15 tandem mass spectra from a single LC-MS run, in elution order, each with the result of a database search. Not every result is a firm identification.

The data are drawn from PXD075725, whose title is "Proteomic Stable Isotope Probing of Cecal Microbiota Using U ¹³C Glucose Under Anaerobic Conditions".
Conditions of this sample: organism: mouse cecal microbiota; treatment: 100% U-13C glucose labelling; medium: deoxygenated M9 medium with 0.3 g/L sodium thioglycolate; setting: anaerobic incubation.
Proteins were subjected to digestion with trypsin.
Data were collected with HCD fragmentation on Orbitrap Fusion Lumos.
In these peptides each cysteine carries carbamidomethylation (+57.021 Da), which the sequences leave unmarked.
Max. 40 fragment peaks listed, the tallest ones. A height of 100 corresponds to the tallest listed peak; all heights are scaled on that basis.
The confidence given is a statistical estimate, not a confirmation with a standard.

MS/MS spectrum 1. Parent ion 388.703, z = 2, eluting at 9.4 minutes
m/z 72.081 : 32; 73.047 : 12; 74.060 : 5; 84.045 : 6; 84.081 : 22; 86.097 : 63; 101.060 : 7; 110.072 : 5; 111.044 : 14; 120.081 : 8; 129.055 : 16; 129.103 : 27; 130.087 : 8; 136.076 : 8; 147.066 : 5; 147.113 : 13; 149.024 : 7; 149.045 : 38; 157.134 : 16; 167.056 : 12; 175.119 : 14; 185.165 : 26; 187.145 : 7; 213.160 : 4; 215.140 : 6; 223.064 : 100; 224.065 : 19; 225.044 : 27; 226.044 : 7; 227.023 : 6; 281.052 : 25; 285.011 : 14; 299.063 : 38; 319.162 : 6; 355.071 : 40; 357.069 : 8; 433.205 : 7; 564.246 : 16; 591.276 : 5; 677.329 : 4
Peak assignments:
147.113 → y(1)
319.162 → y(3)
433.205 → y(4)
564.246 → y(5)
677.329 → y(6)
213.160 → b(2)
129.103 → y(1)-H2O
130.087 → y(1)-NH3
185.165 → a(2)
72.081 → imm. V
84.081 → imm. K-NH3
86.097 → imm. L/I
Proposed peptide: VIMNGDK
Posterior probability: 0.99
Share of listed intensity explained: 33%; Precursor neutral mass: 775.391 Da

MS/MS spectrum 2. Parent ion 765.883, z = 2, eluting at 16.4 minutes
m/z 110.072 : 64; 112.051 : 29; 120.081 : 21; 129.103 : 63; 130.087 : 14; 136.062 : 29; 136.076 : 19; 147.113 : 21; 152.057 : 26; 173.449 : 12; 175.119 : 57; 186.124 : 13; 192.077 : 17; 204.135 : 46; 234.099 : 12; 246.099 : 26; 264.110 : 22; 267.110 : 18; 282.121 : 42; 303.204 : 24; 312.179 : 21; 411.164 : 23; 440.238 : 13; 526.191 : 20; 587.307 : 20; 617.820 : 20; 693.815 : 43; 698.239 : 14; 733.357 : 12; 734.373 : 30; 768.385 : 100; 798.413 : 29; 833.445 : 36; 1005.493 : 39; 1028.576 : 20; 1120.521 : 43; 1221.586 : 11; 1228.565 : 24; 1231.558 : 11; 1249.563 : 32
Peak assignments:
147.113 → y(1)
204.135 → y(2)
303.204 → y(3)
733.357 → y(7)
798.413 → b(8)
1228.565 → b(12)
129.103 → y(1)-H2O
130.087 → y(1)-NH3
186.124 → y(2)-H2O
Proposed peptide: SPSRGEIAPMSDVGK
Posterior probability: 0.90
Share of listed intensity explained: 22%; Precursor neutral mass: 1529.751 Da

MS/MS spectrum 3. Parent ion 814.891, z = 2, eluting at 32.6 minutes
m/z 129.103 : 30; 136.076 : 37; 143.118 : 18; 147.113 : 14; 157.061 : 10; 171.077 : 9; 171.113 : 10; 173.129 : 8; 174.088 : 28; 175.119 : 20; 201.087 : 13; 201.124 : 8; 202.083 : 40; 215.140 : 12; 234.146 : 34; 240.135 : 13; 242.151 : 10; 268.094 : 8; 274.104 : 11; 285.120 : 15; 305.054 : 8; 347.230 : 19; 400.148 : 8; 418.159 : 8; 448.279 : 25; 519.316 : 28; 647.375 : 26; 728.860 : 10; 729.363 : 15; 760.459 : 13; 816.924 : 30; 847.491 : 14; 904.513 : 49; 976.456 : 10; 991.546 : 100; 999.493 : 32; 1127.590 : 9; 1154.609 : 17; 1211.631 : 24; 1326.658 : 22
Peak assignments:
147.113 → y(1)
234.146 → y(2)
347.230 → y(3)
448.279 → y(4)
519.316 → y(5)
647.375 → y(6)
760.459 → y(7)
847.491 → y(8)
904.513 → y(9)
991.546 → y(10)
1154.609 → y(11)
1211.631 → y(12)
1326.658 → y(13)
202.083 → b(2)
418.159 → b(4)
129.103 → y(1)-H2O
285.120 → b(3)-H2O
400.148 → b(4)-H2O
174.088 → a(2)
173.129 → int SI-CO
201.124 → int SI
215.140 → int TL
242.151 → int IQ
274.104 → int TDG
136.076 → imm. Y
Proposed peptide: NSTDGYSGSIQATLSK
Posterior probability: 0.99
Share of listed intensity explained: 74%; Precursor neutral mass: 1627.767 Da

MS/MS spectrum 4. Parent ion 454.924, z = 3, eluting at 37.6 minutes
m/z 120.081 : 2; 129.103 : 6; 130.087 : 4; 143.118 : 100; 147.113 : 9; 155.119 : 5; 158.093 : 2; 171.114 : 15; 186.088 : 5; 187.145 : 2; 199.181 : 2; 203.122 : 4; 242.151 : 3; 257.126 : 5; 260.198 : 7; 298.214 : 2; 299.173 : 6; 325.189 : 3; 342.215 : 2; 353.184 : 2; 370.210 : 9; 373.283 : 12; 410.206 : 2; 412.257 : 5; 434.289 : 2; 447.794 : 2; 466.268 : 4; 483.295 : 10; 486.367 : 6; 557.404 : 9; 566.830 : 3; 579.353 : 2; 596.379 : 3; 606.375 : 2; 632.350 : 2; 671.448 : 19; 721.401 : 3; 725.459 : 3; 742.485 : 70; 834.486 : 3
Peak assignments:
606.375 → y(5)
721.401 → y(6)
834.486 → y(7)
566.830 → y(10) 2+
632.350 → y(11) 2+
158.093 → y(1)-NH3
203.122 → a(2)
120.081 → imm. F
Proposed peptide: VMNALIDKGFVR
Posterior probability: 0.90
Share of listed intensity explained: 6%; Precursor neutral mass: 1361.750 Da

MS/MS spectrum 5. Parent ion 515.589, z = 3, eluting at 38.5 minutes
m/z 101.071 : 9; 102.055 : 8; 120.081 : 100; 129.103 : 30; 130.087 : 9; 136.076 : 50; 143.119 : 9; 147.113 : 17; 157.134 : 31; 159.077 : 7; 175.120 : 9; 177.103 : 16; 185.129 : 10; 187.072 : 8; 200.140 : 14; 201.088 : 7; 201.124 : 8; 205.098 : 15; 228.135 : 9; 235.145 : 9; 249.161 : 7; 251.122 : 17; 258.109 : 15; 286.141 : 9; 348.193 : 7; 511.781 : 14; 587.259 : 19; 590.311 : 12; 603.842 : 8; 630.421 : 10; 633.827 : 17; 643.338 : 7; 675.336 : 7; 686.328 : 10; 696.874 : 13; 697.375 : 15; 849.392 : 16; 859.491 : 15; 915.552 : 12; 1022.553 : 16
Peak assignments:
175.120 → y(1)
590.311 → y(10) 2+
633.827 → y(11) 2+
251.122 → a(2)
101.071 → imm. Q
102.055 → imm. E
120.081 → imm. F
Proposed peptide: MFSPLSHAEQLER
Posterior probability: 0.90
Share of listed intensity explained: 28%; Precursor neutral mass: 1543.745 Da

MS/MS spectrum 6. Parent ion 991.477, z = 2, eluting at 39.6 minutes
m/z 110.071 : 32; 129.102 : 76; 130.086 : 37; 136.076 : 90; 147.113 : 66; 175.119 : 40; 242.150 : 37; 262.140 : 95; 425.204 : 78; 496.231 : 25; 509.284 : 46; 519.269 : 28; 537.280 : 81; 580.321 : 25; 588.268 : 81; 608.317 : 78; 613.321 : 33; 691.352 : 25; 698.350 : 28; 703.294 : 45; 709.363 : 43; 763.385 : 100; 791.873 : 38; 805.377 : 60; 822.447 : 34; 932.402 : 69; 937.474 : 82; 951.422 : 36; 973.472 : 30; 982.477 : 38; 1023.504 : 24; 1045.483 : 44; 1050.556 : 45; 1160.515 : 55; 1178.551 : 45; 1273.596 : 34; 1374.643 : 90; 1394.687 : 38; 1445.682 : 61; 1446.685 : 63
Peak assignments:
147.113 → y(1)
262.140 → y(2)
425.204 → y(3)
588.268 → y(4)
703.294 → y(5)
932.402 → y(7)
1045.483 → y(8)
1160.515 → y(9)
1273.596 → y(10)
1374.643 → y(11)
1445.682 → y(12)
791.873 → y(13) 2+
242.150 → b(3)
537.280 → b(6)
608.317 → b(7)
709.363 → b(8)
822.447 → b(9)
937.474 → b(10)
1050.556 → b(11)
1394.687 → b(14)
129.102 → y(1)-H2O
130.086 → y(1)-NH3
519.269 → b(6)-H2O
691.352 → b(8)-H2O
509.284 → a(6)
580.321 → a(7)
982.477 → parent-H2O 2+
110.071 → imm. H
136.076 → imm. Y
1446.685 → y(12) isotope
Proposed peptide: LGAASHATLDITQDYYDK
Posterior probability: 0.99
Share of listed intensity explained: 80%; Precursor neutral mass: 1980.939 Da

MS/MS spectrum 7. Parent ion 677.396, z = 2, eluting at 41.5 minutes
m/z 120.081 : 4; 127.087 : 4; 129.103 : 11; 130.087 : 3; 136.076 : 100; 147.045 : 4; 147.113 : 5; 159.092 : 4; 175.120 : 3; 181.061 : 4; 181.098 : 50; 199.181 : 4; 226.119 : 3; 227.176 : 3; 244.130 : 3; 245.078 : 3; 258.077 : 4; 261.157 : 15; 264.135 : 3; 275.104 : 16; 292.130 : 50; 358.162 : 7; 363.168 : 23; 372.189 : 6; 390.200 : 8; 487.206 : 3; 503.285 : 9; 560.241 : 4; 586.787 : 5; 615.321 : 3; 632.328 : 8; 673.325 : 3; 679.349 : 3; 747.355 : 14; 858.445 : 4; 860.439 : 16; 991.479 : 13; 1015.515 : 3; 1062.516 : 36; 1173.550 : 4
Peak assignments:
175.120 → y(1)
615.321 → y(6)
858.445 → y(9)
227.176 → b(2)
199.181 → a(2)
Proposed peptide: LLIGVSGVGPNTAR
Posterior probability: 0.65
Precursor neutral mass: 1352.777 Da

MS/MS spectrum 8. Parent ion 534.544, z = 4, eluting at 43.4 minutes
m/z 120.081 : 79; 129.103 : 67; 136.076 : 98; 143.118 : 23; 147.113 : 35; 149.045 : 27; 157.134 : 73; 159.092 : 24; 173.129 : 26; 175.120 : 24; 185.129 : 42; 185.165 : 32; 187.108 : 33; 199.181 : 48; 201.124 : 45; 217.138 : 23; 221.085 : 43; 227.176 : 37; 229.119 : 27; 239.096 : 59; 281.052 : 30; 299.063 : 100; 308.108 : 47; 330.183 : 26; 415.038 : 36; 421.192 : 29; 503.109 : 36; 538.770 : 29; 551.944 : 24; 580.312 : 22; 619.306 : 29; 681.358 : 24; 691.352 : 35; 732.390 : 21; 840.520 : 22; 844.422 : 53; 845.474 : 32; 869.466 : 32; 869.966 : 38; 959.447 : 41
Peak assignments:
147.113 → y(1)
538.770 → y(9) 2+
869.466 → y(16) 2+
185.129 → b(2)
129.103 → y(1)-H2O
157.134 → a(2)
869.966 → y(16) 2+ isotope
Proposed peptide: LAGGVAVLHIGAPSEVEMKEK
Posterior probability: 0.60
Precursor neutral mass: 2134.147 Da

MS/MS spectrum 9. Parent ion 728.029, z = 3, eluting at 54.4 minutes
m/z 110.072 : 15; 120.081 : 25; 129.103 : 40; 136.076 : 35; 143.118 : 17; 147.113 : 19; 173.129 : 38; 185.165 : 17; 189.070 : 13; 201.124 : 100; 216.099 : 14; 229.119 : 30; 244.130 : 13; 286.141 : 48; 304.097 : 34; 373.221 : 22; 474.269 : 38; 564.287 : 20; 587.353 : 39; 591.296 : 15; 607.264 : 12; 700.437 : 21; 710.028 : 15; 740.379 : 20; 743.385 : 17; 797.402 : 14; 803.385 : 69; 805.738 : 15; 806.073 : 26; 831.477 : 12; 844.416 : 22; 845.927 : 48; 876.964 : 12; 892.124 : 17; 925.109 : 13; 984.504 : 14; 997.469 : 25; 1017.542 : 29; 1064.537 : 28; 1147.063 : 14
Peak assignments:
373.221 → y(3)
474.269 → y(4)
587.353 → y(5)
700.437 → y(6)
831.477 → y(7)
1017.542 → y(9)
136.076 → imm. Y
Proposed peptide: KYEETGDQTLGEMLLTPTR
Posterior probability: 0.90
Share of listed intensity explained: 19%; Precursor neutral mass: 2181.065 Da

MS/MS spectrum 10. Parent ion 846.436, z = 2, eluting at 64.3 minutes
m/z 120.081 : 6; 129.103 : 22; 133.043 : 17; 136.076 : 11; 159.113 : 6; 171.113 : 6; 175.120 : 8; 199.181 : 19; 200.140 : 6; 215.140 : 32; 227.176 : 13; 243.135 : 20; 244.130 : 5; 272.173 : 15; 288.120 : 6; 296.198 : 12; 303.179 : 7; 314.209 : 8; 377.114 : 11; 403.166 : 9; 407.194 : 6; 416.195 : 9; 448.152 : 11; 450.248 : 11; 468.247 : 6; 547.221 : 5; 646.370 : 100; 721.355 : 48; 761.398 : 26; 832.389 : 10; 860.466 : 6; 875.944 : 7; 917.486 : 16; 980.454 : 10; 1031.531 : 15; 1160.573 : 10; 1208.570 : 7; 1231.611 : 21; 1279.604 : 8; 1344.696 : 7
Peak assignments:
721.355 → y(6)
980.454 → y(8)
1208.570 → y(10)
1279.604 → y(11)
227.176 → b(2)
314.209 → b(3)
129.103 → y(1)-H2O
832.389 → y(7)-NH3
296.198 → b(3)-H2O
199.181 → a(2)
136.076 → imm. Y
Proposed peptide: ILSVADLMQPGYEQK
Posterior probability: 0.90
Share of listed intensity explained: 29%; Precursor neutral mass: 1690.857 Da

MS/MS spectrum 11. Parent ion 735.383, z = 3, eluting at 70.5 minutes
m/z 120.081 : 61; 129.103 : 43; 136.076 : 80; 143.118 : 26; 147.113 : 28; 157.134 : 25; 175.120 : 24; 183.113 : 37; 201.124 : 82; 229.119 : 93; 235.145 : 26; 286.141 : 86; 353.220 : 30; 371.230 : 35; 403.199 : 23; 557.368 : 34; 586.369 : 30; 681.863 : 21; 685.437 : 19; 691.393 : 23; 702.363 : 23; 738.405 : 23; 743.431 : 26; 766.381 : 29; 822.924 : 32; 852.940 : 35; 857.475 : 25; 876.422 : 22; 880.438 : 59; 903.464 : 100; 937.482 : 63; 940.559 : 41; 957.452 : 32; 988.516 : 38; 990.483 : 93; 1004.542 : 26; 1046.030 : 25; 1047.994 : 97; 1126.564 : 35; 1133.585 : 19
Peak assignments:
175.120 → y(1)
691.393 → y(6)
681.863 → y(13) 2+
738.405 → y(14) 2+
852.940 → y(16) 2+
903.464 → y(17) 2+
988.516 → y(19) 2+
1046.030 → y(20) 2+
229.119 → b(2)
286.141 → b(3)
201.124 → a(2)
371.230 → int LSAV
Proposed peptide: LDGITNDLSQATNGLSAVMKR
Posterior probability: 0.90
Share of listed intensity explained: 35%; Precursor neutral mass: 2203.127 Da
Another precursor seems to contribute: KSTGFYCLLEFNGEPTIVK, charge 3, m/z 735.04; its peaks: y(1) 147.113, y(5) 557.368, y(7) 743.431, y(8) 857.475, b(8) 957.452, y(9) 1004.542, y(10) 1133.585

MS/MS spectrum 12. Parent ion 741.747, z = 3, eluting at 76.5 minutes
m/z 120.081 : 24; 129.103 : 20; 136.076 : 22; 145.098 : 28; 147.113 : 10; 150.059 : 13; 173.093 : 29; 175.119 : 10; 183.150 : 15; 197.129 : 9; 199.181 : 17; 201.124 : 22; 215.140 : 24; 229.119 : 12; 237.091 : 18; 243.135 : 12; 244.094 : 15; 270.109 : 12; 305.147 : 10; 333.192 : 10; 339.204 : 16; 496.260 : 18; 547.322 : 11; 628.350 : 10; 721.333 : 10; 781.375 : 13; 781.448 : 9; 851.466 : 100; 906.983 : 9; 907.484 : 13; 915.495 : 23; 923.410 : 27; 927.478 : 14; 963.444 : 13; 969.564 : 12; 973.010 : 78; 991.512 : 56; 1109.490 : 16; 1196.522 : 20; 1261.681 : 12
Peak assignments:
147.113 → y(1)
781.375 → y(7)
991.512 → y(9)
496.260 → y(9) 2+
229.119 → b(2)
781.448 → b(8)
129.103 → y(1)-H2O
201.124 → a(2)
339.204 → int PIQ
120.081 → imm. F
Proposed peptide: EVLGATPLPIQIPIGAEETFK
Posterior probability: 0.90
Share of listed intensity explained: 25%; Precursor neutral mass: 2222.219 Da

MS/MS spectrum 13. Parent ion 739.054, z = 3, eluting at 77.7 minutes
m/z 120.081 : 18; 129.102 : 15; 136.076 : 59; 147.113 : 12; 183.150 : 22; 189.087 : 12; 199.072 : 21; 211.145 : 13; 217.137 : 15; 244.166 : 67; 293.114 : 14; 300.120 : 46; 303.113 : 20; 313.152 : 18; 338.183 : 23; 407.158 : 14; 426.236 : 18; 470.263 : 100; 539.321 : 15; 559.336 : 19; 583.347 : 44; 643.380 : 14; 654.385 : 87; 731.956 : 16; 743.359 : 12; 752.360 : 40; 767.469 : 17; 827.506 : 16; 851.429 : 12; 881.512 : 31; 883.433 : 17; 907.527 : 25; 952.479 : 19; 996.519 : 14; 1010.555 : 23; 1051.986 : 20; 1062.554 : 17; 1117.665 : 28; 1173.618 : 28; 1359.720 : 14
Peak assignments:
147.113 → y(1)
244.166 → y(2)
470.263 → y(4)
583.347 → y(5)
654.385 → y(6)
767.469 → y(7)
881.512 → y(8)
1010.555 → y(9)
1173.618 → y(10)
1359.720 → y(12)
743.359 → b(7)
129.102 → y(1)-H2O
199.072 → b(2)-H2O
300.120 → b(3)-H2O
189.087 → a(2)
183.150 → int LP-CO
211.145 → int LP
293.114 → int YE
313.152 → int PSQ
407.158 → int YEN
426.236 → int PSQI
539.321 → int PSQIL
136.076 → imm. Y
Proposed peptide: DTTPSQILSVYENLALPEPK
Posterior probability: 0.99
Share of listed intensity explained: 68%; Precursor neutral mass: 2214.140 Da

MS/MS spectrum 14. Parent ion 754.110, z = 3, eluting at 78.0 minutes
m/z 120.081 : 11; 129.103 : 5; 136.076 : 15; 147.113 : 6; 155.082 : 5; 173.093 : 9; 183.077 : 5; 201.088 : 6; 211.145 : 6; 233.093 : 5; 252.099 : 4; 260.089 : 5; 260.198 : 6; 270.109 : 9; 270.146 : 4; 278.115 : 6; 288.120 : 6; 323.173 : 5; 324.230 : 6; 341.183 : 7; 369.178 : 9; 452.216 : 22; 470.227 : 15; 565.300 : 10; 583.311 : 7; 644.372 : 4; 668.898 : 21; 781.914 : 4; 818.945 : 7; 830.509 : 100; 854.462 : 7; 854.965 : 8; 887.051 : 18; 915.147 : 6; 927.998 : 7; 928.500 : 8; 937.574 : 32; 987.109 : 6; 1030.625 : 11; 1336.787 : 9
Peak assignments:
147.113 → y(1)
260.198 → y(2)
1336.787 → y(11)
668.898 → y(11) 2+
830.509 → y(14) 2+
887.051 → y(15) 2+
937.574 → y(16) 2+
987.109 → y(17) 2+
1030.625 → y(18) 2+
201.088 → b(2)
288.120 → b(3)
129.103 → y(1)-H2O
183.077 → b(2)-H2O
270.109 → b(3)-H2O
369.178 → b(4)-H2O
470.227 → b(5)-H2O
583.311 → b(6)-H2O
173.093 → a(2)
211.145 → int LP
324.230 → int LPL
Proposed peptide: EASVTLPLLPPERIEEILLK
Posterior probability: 0.90
Share of listed intensity explained: 66%; Precursor neutral mass: 2259.308 Da

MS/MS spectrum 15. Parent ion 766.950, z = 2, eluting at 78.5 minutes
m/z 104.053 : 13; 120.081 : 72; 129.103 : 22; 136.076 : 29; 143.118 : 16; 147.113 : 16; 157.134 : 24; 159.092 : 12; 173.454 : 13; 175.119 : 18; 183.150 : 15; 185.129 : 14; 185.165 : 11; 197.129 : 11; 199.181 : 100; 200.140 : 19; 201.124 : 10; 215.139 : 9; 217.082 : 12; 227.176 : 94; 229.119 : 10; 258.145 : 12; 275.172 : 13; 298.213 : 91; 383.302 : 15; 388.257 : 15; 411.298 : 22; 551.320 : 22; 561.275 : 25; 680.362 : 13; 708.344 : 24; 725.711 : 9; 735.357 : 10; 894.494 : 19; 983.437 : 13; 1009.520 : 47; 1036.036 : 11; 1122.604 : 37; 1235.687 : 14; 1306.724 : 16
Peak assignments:
147.113 → y(1)
275.172 → y(2)
388.257 → y(3)
551.320 → y(4)
680.362 → y(5)
894.494 → y(7)
1009.520 → y(8)
1122.604 → y(9)
1235.687 → y(10)
1306.724 → y(11)
227.176 → b(2)
298.213 → b(3)
411.298 → b(4)
129.103 → y(1)-H2O
258.145 → y(2)-NH3
199.181 → a(2)
383.302 → a(4)
157.134 → int LA-CO
185.129 → int LA
197.129 → int TL-H2O
201.124 → int LD-CO
215.139 → int TL
217.082 → int DT
229.119 → int LD
136.076 → imm. Y
Proposed peptide: LLALLDTLEYLQK
Posterior probability: 0.99
Share of listed intensity explained: 71%; Precursor neutral mass: 1531.885 Da